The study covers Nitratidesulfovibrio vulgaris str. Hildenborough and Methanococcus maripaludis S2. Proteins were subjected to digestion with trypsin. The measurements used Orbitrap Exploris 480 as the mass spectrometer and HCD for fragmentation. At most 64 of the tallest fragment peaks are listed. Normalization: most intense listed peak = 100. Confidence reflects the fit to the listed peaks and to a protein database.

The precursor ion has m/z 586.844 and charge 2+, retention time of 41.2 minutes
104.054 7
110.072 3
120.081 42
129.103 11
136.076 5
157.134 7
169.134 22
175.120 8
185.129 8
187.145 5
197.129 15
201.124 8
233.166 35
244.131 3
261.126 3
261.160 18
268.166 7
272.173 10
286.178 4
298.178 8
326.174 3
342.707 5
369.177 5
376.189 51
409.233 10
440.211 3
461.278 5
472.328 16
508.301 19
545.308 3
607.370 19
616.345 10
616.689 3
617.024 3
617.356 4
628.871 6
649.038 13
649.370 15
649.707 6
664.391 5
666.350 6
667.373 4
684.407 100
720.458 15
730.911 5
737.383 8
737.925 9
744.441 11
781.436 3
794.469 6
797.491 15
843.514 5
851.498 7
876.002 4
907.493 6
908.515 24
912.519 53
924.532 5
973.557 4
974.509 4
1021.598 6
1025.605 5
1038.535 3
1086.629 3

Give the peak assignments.
175.120 [y1] | 472.328 [y4] | 684.407 [y6] | 342.707 [y6^2+] | 797.491 [y7] | 912.519 [y8] | 1025.605 [y9] | 261.160 [b2] | 376.189 [b3] | 233.166 [a2] | 326.174 [int DIP] | 120.081 [imm(F)]

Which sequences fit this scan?
1. FLDIPDIIAR: 99%
Probable second peptide in the scan: LATLPPYLFAGIDKVKAEVAAR, 4+, precursor 586.60. Ions: 185.129 [b2] | 286.178 [b3] | 545.308 [y5] | 616.345 [y6] | 744.441 [y7] | 843.514 [y8] | 1086.629 [y10]